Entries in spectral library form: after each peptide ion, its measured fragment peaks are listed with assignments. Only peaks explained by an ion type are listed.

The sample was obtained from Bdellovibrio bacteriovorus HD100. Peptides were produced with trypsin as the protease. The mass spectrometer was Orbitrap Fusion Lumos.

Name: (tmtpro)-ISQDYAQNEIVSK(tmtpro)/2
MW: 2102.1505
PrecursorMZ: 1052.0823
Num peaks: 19
305.21 36 cleaved tag
390.30 34 a1
418.30 93 b1
451.32 56 y1
505.33 17 b2
538.35 100 y2
633.39 35 b3
637.42 88 y3
748.41 93 b4
750.50 38 y4
911.48 45 b5
982.52 41 b6
993.59 22 y6
1043.57 26 parent-NH3++
1110.57 22 b7
1353.66 27 b9
1354.66 34 b9 iso1
1466.75 16 b10
1467.75 27 b10 iso1
Probability correct: 99%

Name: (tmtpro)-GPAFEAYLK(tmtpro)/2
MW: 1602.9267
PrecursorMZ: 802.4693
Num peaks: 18
305.21 37 cleaved tag
362.24 58 b1
451.32 100 y1
502.33 20 a3
530.32 50 b3
564.40 54 y2
649.40 17 a4
677.39 46 b4
727.47 53 y3
798.50 46 y4
806.44 68 b5
877.47 74 b6
927.54 29 y5
1012.54 19 a7
1040.54 61 b7
1074.61 29 y6
1153.62 39 b8
1242.71 35 y8
Probability correct: 99%

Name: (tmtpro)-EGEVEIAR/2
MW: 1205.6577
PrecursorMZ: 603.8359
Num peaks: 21
175.12 53 y1
229.13 12 y2-NH3
246.16 7 y2
305.21 6 cleaved tag
342.21 6 y3-NH3
359.24 54 y3
415.18 7 GEVE internal
434.26 22 b1
488.28 6 y4
491.28 5 b2
587.35 41 y5
592.33 7 a3
594.83 6 parent-H2O++
620.32 47 b3
691.39 5 a4
716.39 4 y6
719.39 44 b4
773.41 63 y7
820.44 10 a5
848.43 100 b5
961.52 17 b6
Probability correct: 99%

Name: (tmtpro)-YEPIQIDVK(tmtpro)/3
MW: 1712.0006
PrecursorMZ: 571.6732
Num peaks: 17
136.08 6 imm(Y)
305.21 6 cleaved tag
339.20 5 PIQ internal
440.28 5 a1
444.78 6 y5-H2O++
451.32 64 y1
468.28 20 b1
550.39 24 y2
569.33 5 a2
597.32 100 b2
665.41 36 y3
694.37 14 b3
778.50 18 y4
779.46 15 a4
807.46 38 b4
889.54 3 y5-NH3
935.51 11 b5
Probability correct: 99%